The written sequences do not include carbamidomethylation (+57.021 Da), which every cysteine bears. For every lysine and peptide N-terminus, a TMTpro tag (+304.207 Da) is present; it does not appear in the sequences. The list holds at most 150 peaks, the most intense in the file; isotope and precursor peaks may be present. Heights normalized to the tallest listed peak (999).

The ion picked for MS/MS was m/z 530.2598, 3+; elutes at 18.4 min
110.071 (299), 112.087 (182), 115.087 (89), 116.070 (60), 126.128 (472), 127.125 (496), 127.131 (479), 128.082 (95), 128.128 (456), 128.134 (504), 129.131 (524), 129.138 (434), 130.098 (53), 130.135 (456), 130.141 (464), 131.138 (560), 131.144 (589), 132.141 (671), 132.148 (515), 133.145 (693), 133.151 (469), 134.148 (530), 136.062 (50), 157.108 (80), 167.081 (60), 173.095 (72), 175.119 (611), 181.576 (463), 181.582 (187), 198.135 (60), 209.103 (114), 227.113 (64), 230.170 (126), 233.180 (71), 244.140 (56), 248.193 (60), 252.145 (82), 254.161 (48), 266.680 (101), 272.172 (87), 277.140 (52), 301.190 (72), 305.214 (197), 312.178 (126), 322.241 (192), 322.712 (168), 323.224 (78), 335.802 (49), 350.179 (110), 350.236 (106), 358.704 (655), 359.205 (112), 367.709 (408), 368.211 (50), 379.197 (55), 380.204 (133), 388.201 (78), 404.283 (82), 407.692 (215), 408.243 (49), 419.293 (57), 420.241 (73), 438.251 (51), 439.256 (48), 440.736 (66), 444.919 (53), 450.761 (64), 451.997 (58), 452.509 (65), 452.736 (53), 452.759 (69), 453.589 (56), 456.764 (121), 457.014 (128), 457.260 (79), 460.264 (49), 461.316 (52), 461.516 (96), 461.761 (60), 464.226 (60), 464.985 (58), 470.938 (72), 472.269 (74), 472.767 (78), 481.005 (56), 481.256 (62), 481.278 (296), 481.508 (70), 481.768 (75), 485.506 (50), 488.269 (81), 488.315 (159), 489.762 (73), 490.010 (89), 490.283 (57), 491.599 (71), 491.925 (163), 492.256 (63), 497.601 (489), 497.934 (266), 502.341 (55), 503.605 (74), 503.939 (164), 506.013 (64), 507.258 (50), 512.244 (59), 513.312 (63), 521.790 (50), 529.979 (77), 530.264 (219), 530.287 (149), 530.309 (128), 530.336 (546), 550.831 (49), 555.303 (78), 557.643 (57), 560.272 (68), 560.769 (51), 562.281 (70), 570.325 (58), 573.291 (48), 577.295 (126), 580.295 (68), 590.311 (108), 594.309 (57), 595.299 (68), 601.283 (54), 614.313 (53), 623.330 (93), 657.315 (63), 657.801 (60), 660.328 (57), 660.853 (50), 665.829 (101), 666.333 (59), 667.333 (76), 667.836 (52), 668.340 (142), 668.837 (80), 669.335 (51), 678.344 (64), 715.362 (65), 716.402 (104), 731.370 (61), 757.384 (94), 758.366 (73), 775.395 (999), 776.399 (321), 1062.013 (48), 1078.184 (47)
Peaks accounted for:
- y1 +R, 175.119
- y2 +H, 312.178
- y4 +HQ, 577.295
- y5 +T, 678.344
- y6 +P, 775.395
- y6++, 388.201
- b2++ +AR, 266.680
- b3++ +S[+79.9663], 350.179
- b4++ +D, 407.692
- y1-H2O, 157.108
- y4-NH3, 560.272
- y5-H2O, 660.328
- y6-H2O, 757.384
- y6-NH3, 758.366
- y6-H2O++, 379.197
- b3-H3PO4++, 301.190
- b4-H3PO4, 716.402
- b4-H3PO4++, 358.704
- b8-H3PO4++, 590.311
- prec-H3PO4+++, 497.601
- prec+++, 530.264
- internal-PTHQ, 464.226
- internal-PTHQH, 601.283
- immonium H, 110.071
- immonium R-NH3, 112.087
- tag ion, 305.214
- reporter, 126.128
- reporter, 127.125
- reporter, 127.131
- reporter, 128.128
- reporter, 128.134
- reporter, 129.131
- reporter, 129.138
- reporter, 130.135
- reporter, 130.141
- reporter, 131.138
- reporter, 131.144
- reporter, 132.141
- reporter, 132.148
- reporter, 133.145
- reporter, 133.151
- reporter, 134.148
- b4-H3PO4++ isotope, 359.205
- prec-H3PO4+++ isotope, 497.934
- y6 isotope, 776.399
Possible identities:
  ARS[+79.9663]DPTHQHR, very strong, 98%
Modified residues: phosphorylation on S3; Formula: C56[13C]7H103N22[15N]2O22P; Backbone bonds with an ion: 7 of 9; Protein match: Dual specificity tyrosine-phosphorylation-regulated kinase 1A (Dyrk1a, Q61214); Residues whose order the peaks leave open: A1-R2, H7-Q8

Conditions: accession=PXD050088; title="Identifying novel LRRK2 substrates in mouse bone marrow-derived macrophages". Derived from Mus musculus. The study asks how the Parkinson's disease-linked LRRK2 G2019S variant, and a kinase-dead D1994A mutant, change LRRK2 substrate phosphorylation in mouse bone marrow-derived macrophages after lysosomal damage. Wild-type and mutant macrophages, untreated or treated with LLOMe, were compared by TMTpro 16-plex proteomics and phosphoproteomics with four replicates per condition. Conditions of this sample: material: bone marrow-derived macrophages. The digest was prepared with trypsin. Fragmentation by HCD; spectra measured on Orbitrap Eclipse.